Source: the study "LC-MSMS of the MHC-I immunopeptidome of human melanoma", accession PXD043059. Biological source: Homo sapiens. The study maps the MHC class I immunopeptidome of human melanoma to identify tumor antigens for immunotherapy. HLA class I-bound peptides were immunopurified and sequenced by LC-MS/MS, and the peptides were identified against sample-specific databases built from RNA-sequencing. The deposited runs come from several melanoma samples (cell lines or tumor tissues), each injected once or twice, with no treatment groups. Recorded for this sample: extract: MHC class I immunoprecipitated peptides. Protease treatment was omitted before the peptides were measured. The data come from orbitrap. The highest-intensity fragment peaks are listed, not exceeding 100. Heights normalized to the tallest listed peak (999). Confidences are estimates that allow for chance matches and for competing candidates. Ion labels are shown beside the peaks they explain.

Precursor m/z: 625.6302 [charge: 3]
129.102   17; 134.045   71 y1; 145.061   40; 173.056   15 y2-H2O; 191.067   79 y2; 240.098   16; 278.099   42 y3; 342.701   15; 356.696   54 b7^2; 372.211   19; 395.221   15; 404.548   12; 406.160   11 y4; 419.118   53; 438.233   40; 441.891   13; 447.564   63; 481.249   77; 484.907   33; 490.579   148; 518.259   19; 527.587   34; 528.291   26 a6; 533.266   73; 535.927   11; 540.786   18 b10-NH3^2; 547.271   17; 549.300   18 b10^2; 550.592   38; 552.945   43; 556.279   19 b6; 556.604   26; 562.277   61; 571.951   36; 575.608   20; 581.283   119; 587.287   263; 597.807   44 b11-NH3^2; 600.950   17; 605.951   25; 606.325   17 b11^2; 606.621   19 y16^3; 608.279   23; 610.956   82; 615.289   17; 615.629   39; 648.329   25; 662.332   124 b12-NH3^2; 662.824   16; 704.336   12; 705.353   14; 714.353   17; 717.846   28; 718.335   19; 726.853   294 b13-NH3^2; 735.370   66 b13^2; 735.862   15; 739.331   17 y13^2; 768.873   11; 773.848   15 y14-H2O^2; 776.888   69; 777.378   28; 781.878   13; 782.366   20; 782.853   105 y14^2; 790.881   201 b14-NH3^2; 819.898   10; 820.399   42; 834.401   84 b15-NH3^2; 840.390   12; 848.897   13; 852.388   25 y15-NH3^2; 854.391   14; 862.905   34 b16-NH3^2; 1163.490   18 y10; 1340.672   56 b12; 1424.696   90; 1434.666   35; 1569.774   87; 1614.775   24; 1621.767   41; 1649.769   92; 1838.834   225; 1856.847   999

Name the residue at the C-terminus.
D (aspartate).

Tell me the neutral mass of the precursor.
Evaluating 3 × (m/z − 1.00728) gives 1873.869 Da.

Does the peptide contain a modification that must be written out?
Nope.

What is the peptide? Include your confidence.
#1 GPRSASRQTRNEEQSGD [0.99]